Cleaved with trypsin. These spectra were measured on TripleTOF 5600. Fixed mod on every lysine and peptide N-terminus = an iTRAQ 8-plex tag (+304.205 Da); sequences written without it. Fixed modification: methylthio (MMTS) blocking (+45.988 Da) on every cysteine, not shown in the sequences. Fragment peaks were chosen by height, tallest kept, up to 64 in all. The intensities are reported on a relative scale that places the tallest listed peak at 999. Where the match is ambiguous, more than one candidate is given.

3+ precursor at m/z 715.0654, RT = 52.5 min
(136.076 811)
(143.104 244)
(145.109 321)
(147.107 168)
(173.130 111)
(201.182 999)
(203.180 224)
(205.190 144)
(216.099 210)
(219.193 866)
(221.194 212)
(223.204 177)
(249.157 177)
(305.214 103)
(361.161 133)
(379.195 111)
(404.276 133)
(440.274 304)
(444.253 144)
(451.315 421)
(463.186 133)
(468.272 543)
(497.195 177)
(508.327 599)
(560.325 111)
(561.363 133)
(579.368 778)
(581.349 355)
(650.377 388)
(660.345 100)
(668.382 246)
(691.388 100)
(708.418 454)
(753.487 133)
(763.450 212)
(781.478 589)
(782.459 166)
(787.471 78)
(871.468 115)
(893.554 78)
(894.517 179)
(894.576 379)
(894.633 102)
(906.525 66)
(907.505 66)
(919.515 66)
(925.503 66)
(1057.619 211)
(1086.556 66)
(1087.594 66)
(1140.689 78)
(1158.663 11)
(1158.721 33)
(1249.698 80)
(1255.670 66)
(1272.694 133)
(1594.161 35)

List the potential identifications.
YISLIYTNYEAGK
Confidence: very high, 99%
Lower-ranked matches: nothing close

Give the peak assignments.
- imm Y, 136.076
- y3, 579.368
- y2, 508.327
- b4, 781.478
- b1, 468.272
- y4, 708.418
- y1, 451.315
- b3-18, 650.377
- b5, 894.576
- b2, 581.349
- a1, 440.274
- b3, 668.382
- b4-18, 763.450
- b6, 1057.619
- y3-18, 561.363
- b8, 1272.694
- y5, 871.468
- y4-17, 691.388
- y7, 1086.556
- b8-17, 1255.670
- b7, 1158.663

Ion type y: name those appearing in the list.
y1, y2, y3, y4, y5 and y7.

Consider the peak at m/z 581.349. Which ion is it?
m/z 581.349, ion b2, the first 2 residues (YI), charge 1+.

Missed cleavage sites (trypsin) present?
Zero missed sites.